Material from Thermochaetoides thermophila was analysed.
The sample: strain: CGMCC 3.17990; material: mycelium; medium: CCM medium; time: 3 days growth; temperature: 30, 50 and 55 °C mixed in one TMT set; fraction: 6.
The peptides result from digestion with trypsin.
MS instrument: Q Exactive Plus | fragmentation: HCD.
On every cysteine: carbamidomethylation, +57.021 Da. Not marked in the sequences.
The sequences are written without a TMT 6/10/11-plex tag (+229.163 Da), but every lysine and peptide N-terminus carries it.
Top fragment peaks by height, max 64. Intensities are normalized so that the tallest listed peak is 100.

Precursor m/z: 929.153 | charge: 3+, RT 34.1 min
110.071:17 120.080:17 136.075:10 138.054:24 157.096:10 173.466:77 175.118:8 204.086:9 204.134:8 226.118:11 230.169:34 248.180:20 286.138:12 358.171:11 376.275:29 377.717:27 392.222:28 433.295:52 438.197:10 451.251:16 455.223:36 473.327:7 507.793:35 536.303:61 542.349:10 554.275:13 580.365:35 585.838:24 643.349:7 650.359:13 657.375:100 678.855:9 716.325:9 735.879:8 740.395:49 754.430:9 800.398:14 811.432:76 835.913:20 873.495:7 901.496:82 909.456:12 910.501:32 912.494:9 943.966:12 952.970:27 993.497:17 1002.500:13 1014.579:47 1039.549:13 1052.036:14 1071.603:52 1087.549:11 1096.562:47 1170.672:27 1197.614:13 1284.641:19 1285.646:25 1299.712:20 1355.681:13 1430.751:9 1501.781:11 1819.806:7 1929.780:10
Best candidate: LAGADPFLGVEMASTGEVACFGK
Reliability: good
Modified residues: only the fixed ones
Elemental formula: C118[13C]8H199N27[15N]2O37S2
Protein: Carbamoyl phosphate synthase arginine-specific large chain, mitochondrial (CTHT_0009410, G0S0B3)
Location: 1127-1149
Species: Chaetomium thermophilum
Order taken from the database: L1-A4
Annotated peaks:
110.071 17 n/a
120.080 17 imm(F)
136.075 10 n/a
138.054 24 n/a
157.096 10 int(GV)
173.466 77 n/a
175.118 8 n/a
204.086 9 n/a
204.134 8 n/a
226.118 11 n/a
230.169 34 whole tag
248.180 20 n/a
286.138 12 int(GVE)
358.171 11 n/a
376.275 29 y1
377.717 27 n/a
392.222 28 n/a
433.295 52 y2
438.197 10 n/a
451.251 16 n/a
455.223 36 n/a
473.327 7 n/a
507.793 35 n/a
536.303 61 n/a
542.349 10 b4
554.275 13 n/a
580.365 35 y3
585.838 24 n/a
643.349 7 n/a
650.359 13 n/a
657.375 100 b5
678.855 9 n/a
716.325 9 n/a
735.879 8 n/a
740.395 49 y4
754.430 9 b6
800.398 14 n/a
811.432 76 y5
835.913 20 n/a
873.495 7 n/a
901.496 82 b7
909.456 12 n/a
910.501 32 y6
912.494 9 n/a
943.966 12 n/a
952.970 27 n/a
993.497 17 n/a
1002.500 13 n/a
1014.579 47 b8
1039.549 13 y7
1052.036 14 n/a
1071.603 52 b9
1087.549 11 n/a
1096.562 47 y8
1170.672 27 b10
1197.614 13 y9
1284.641 19 y10
1285.646 25 y10 M+1
1299.712 20 b11
1355.681 13 y11
1430.751 9 b12
1501.781 11 b13
1819.806 7 n/a
1929.780 10 n/a